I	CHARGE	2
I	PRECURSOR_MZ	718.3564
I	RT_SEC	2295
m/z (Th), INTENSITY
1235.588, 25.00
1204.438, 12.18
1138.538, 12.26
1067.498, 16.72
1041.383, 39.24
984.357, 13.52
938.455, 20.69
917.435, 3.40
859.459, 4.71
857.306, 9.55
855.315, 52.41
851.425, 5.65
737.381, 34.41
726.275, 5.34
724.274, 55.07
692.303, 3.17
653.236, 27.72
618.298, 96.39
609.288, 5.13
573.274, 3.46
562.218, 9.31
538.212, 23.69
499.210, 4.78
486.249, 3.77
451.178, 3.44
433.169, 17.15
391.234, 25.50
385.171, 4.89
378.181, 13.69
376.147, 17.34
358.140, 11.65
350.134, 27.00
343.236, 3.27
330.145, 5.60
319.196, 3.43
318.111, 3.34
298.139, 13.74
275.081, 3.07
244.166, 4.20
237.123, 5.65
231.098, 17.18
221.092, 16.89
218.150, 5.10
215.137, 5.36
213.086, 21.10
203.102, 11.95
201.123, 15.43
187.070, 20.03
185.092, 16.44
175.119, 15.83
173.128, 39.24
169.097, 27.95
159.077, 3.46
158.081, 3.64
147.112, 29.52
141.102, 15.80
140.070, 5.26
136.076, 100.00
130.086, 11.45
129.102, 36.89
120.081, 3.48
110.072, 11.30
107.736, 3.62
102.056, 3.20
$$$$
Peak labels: 147.112 -> y1 +K; 319.196 -> y3 +AT; 737.381 -> y7; 851.425 -> y8 +N; 938.455 -> y9 +S; 1067.498 -> y10 +E; 1138.538 -> y11 +A; 1235.588 -> y12 +P; 618.298 -> y12²⁺; 201.123 -> b2 +TV; 129.102 -> y1-H2O; 130.086 -> y1-NH3; 609.288 -> y12-H2O²⁺; 173.128 -> a2; 298.139 -> int. PAE; 385.171 -> int. PAES; 499.210 -> int. PAESN; 102.056 -> Imm-E; 136.076 -> Imm-Y
Proposed peptide: TVPAESNPTGYATK
Chance of being right: 98%
Modifications: none; Chemical formula: C62H98N16O23; Share of listed intensity explained: 44%; Bond coverage: 8 of 13; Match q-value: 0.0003; Precursor neutral mass: 1434.698 Da; Order not fixed by the main ion series: T1-V2, P8-Y11, A12-T13
Likely co-fragmented peptide: ETYGEMADC[Carbamidomethyl]C[Carbamidomethyl]AK (2+, m/z 717.77): 218.150 -> y2; 231.098 -> b2; 378.181 -> y3; 538.212 -> y4; 653.236 -> y5; 724.274 -> y6; 855.315 -> y7; 984.357 -> y8; 1041.383 -> y9; 1204.438 -> y10

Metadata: Proteins were digested with trypsin.